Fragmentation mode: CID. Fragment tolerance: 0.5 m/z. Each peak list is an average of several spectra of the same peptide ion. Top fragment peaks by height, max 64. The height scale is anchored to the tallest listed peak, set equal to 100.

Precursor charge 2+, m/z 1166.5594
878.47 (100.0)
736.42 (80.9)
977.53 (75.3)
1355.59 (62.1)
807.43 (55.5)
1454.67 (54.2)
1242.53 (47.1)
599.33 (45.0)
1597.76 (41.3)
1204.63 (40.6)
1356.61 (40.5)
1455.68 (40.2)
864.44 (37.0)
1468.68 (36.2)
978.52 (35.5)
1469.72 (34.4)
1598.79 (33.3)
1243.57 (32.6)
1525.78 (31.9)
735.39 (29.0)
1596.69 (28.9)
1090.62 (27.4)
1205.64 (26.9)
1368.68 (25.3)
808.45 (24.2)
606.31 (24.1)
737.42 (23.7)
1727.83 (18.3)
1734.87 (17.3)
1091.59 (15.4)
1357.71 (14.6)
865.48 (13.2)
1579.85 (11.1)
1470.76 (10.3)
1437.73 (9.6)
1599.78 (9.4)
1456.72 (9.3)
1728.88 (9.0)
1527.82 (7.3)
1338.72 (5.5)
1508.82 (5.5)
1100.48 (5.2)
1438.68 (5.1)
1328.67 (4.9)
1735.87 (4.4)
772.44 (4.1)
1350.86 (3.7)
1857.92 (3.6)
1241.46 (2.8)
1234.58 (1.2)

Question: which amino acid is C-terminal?
Arginine [R].

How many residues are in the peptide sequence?
Number of residues: 19.

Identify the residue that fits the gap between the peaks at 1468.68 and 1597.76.
Gap: 129.08 | Match: glutamate (E) | Residue mass: 129.04

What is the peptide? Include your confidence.
[iTRAQ4plex]-FGQEEETYNIVAAHGYFGR (99%)

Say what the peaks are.
y5 at 599.33, b4 at 606.31, b5 at 735.39, y6 at 736.42, y6 iso1 at 737.42, y7 at 807.43, y7 iso1 at 808.45, b6 at 864.44, b6 iso1 at 865.48, y8 at 878.47, y9 at 977.53, y9 iso1 at 978.52, y10 at 1090.62, y10 iso1 at 1091.59, a8 at 1100.48, y11 at 1204.63, y11 iso1 at 1205.64, b9 at 1242.53, b9 iso1 at 1243.57, b10-NH3 at 1338.72, y12-NH3 at 1350.86, b10 at 1355.59, b10 iso1 at 1356.61, b11-NH3 at 1437.73, b11-NH3 iso1 at 1438.68, b11 at 1454.67, b11 iso1 at 1455.68, y13 at 1468.68, y13 iso1 at 1469.72, b12-NH3 at 1508.82, b12 at 1525.78, y14-H2O or b13-NH3 at 1579.85, b13 at 1596.69, y14 at 1597.76, y14 iso1 at 1598.79

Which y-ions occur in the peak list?
y5, y6, y7, y8, y9, y10, y11, y13 and y14.

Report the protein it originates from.
Photosystem II protein D1 (psbA, P83755), residues 239 to 257.

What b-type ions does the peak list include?
b4, b5, b6, b9, b10, b11, b12 and b13.